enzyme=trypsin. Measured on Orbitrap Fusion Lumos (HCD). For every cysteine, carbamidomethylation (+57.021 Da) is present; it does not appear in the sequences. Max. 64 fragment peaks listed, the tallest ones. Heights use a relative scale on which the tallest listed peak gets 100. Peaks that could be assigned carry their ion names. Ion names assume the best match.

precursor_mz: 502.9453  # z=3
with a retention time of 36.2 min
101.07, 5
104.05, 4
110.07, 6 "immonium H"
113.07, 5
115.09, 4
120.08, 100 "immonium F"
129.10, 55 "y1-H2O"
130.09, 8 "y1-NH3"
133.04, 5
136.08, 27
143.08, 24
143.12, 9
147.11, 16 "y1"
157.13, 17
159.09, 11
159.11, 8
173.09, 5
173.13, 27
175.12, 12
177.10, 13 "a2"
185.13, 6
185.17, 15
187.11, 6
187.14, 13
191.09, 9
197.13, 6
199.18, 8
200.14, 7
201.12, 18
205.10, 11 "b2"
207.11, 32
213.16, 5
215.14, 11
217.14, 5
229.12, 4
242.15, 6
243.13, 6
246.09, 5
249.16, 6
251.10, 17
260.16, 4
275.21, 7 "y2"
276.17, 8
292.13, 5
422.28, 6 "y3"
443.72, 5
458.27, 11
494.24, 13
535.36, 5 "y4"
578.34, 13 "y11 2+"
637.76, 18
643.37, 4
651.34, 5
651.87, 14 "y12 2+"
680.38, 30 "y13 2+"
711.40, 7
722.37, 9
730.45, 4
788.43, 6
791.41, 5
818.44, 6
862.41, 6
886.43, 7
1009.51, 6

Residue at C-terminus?
K = lysine.

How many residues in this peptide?
Peptide length = 14 residues.

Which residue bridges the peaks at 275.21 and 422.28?
gap=147.07; residue=phenylalanine (F); residue mass=147.07

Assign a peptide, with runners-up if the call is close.
FGFGGHNAAIIFKK (high, 99%)